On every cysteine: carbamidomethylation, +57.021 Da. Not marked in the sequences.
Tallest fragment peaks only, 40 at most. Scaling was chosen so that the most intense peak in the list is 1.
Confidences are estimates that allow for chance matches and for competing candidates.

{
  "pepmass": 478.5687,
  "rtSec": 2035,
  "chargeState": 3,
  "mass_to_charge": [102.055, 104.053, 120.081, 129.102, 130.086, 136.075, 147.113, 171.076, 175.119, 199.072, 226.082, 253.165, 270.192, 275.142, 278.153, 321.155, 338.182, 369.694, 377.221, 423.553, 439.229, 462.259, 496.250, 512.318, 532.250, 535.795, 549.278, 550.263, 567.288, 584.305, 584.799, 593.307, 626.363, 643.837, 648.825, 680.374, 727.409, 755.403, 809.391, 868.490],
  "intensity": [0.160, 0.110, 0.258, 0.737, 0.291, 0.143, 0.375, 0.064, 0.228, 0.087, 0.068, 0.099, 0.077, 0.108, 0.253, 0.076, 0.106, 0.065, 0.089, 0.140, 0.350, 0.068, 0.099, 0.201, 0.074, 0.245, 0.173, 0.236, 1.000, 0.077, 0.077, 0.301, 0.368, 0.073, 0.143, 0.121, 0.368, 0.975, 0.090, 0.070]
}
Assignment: M[Oxidation]TDFDRFKVMK
Reliability: confident
Calculated monoisotopic mass: 1432.6843 Da
Cleavages seen: 7 of 10
Protein: Large ribosomal subunit protein eL14 (RPL14, P50914)
Organism: Homo sapiens
Observed mass: 1432.684 Da
Ion assignments:
147.113,y1
278.153,y2
377.221,y3
462.259,y7++
535.795,y8++
593.307,y9++
643.837,y10++
129.102,y1-H2O
130.086,y1-NH3
584.305,y9-H2O++
584.799,y9-NH3++
104.053,immonium M
120.081,immonium F

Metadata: Biological source: Homo sapiens. Experimental condition: treatment: untreated. Peptides were produced with trypsin as the protease. The measurements used Orbitrap Exploris 240 as the mass spectrometer and HCD for fragmentation.